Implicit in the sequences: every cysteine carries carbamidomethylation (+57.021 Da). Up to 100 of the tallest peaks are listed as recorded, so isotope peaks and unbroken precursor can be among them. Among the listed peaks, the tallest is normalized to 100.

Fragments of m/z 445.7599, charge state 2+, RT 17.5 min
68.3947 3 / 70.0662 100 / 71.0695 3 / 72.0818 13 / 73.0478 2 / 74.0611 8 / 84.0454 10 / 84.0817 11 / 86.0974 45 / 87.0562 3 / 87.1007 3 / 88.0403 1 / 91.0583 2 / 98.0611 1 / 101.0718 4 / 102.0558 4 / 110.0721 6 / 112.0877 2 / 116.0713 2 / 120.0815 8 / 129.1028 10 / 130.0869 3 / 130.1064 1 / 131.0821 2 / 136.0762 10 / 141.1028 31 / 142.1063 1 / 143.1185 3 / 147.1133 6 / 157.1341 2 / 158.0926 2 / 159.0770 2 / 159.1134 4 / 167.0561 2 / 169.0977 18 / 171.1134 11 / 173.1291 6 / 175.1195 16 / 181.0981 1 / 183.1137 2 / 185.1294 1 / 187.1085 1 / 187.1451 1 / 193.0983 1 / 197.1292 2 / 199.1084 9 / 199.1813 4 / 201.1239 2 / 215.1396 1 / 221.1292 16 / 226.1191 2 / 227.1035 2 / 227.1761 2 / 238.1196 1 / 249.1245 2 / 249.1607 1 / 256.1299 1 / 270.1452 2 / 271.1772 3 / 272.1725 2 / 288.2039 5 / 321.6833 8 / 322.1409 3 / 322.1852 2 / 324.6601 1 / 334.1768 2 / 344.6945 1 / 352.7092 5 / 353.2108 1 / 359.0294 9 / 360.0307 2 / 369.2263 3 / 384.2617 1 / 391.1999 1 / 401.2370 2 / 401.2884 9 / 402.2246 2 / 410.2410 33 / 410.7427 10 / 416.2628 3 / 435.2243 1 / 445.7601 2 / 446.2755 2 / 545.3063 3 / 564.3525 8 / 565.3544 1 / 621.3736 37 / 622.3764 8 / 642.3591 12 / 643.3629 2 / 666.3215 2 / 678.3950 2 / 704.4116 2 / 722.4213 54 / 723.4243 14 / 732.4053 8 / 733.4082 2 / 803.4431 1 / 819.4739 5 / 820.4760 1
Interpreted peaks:
* 175.1195 = y(1) +R
* 288.2039 = y(2) +I
* 401.2884 = y(3) +I
* 564.3525 = y(4) +Y
* 621.3736 = y(5) +G
* 722.4213 = y(6) +T
* 819.4739 = y(7) +P
* 410.2410 = y(7)(2+)
* 169.0977 = b(2) +AP
* 270.1452 = b(3) +T
* 158.0926 = y(1)-17
* 271.1772 = y(2)-17
* 384.2617 = y(3)-17
* 704.4116 = y(6)-18
* 352.7092 = y(6)-18(2+)
* 401.2370 = y(7)-18(2+)
* 141.1028 = a(2)
* 445.7601 = precursor(2+)
* 131.0821 = int(TG-28)
* 159.0770 = int(TG)
* 171.1134 = int(PT-28)
* 181.0981 = int(PT-18)
* 199.1084 = int(PT)
* 199.1813 = int(II-28)
* 227.1761 = int(II)
* 238.1196 = int(PTG-18)
* 256.1299 = int(PTG)
* 322.1409 = int(TGY)
* 334.1768 = int(GYI)
* 435.2243 = int(TGYI)
* 70.0662 = imm(P)
* 74.0611 = imm(T)
* 86.0974 = imm(L/I)
* 112.0877 = imm(R-17)
* 136.0762 = imm(Y)
* 71.0695 = imm(P)+i
* 87.1007 = imm(L/I)+i
* 142.1063 = a(2)+i
* 353.2108 = y(6)-18(2+)+i
* 410.7427 = y(7)(2+)+i
* 565.3544 = y(4)+i
* 622.3764 = y(5)+i
* 723.4243 = y(6)+i
* 820.4760 = y(7)+i
Sequence: APTGYIIR
Confidence: secure
Mods: none; Chemical formula: C41H67N11O11; Calculated mass: 889.5022 Da; Precursor error: +3.5 ppm; Intensity explained: 70%; Backbone bonds with an ion: 7 of 7; Protein match: Zinc finger protein 185 (ZNF185, O15231); Observed mass: 889.505 Da

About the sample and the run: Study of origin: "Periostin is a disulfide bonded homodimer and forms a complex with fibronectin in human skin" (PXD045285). Taxon: Homo sapiens. Recorded for this sample: material: pulmonary fibroblasts; fraction: gel band 7; extract: silver-stained gel band, in-gel tryptic digest. Peptides were generated by digestion with trypsin. Which instrument and fragmentation? Orbitrap Eclipse and HCD.